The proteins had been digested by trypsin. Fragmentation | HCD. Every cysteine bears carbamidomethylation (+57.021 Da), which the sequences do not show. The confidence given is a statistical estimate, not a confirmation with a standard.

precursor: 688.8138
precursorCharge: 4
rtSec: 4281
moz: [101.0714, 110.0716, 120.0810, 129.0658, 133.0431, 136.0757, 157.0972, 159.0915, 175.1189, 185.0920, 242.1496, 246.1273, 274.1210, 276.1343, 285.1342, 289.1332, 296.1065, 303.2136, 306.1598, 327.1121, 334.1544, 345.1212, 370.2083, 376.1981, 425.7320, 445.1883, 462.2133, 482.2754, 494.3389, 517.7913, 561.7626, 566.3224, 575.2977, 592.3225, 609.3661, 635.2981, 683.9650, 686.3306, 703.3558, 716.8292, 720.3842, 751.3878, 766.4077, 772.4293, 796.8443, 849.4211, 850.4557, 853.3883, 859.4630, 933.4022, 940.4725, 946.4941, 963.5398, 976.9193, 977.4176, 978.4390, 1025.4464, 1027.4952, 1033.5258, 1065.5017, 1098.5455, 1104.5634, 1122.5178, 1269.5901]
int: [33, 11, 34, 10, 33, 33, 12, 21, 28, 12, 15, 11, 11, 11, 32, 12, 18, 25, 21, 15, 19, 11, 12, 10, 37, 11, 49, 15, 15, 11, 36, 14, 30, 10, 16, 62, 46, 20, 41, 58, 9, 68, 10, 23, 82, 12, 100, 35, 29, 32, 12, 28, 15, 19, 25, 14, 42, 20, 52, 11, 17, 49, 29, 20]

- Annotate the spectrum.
  175.12 → y1 +R
303.21 → y2 +K
720.38 → y5 +CKE
849.42 → y6 +E
1065.50 → y8 +SE
1122.52 → y9 +G
561.76 → y9(2+)
1269.59 → y10 +F
635.30 → y10(2+)
716.83 → y11(2+) +Y
796.84 → y12(2+) +C
853.39 → y13(2+) +L
933.40 → y14(2+) +C
976.92 → y15(2+) +S
1025.45 → y16(2+) +P
683.97 → y16(3+)
334.15 → b2 +WF
462.21 → b3 +Q
575.30 → b4 +L
703.36 → b5 +Q
445.19 → b3-17
686.33 → b5-17
306.16 → a2
157.10 → internal PS-28
185.09 → internal PS
242.15 → internal QL
246.13 → internal CL-28
274.12 → internal CL
276.13 → internal FQ
289.13 → internal CK
327.11 → internal PSC-18
345.12 → internal PSC
370.21 → internal QLQ
101.07 → immonium Q
120.08 → immonium F
133.04 → immonium C(cam)
136.08 → immonium Y
159.09 → immonium W
977.42 → y15(2+)+i

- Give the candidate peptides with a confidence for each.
  WFQLQPSCLCYFGSEECKEKR, probability 99%

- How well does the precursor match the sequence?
  Since the calculated m/z is 688.8134, the error works out to +0.6 ppm.